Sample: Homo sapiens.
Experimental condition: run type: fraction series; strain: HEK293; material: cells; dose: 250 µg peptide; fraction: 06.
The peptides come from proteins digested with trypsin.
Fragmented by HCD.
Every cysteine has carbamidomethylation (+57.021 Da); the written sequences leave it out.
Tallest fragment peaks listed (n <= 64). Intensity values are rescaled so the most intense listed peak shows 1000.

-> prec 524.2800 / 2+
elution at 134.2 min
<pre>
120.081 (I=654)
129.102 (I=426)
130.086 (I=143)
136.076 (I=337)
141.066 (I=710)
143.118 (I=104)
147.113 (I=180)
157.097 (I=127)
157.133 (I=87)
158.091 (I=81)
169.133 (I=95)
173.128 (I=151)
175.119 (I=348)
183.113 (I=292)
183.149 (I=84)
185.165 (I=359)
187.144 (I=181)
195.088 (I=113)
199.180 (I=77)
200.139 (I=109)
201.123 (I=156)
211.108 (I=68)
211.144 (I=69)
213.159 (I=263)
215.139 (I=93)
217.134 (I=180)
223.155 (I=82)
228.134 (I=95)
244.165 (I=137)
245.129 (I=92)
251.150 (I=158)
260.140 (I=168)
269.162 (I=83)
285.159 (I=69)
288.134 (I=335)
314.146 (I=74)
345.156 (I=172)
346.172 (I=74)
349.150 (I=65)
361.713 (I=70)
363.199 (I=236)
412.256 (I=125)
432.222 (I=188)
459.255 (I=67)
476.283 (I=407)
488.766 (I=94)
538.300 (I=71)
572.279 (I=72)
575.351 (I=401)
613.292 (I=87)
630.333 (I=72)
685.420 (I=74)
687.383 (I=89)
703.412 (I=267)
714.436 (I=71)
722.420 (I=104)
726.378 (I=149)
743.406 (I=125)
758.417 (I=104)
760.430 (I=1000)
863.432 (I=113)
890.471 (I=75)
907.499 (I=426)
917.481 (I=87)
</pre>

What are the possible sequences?
- (carb)-PFGQVISTR (0.99)

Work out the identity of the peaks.
760.430 = y7; 141.066 = b1; 120.081 = immonium F; 907.499 = y8; 476.283 = y4; 575.351 = y5; 185.165 = int VI-CO; 175.119 = y1; 288.134 = b2; 183.113 = int IS-H2O; 703.412 = y6; 213.159 = int VI; 363.199 = y3; 432.222 = int FGQV; 345.156 = b3; 260.140 = a2; 201.123 = int IS; 173.128 = int IS-CO; 743.406 = y7-NH3; 200.139 = int QV-CO; 228.134 = int QV; 158.091 = y1-NH3; 890.471 = y8-NH3; 346.172 = y3-NH3; 572.279 = b5; 459.255 = y4-NH3

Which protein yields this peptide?
RNA-binding motif, single-stranded-interacting protein 1 (RBMS1, P29558), residues 163 to 171; the same sequence is also encoded elsewhere (other genes: 1).

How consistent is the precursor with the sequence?
Using the theoretical m/z of 524.2827, one obtains an error of -5.2 ppm.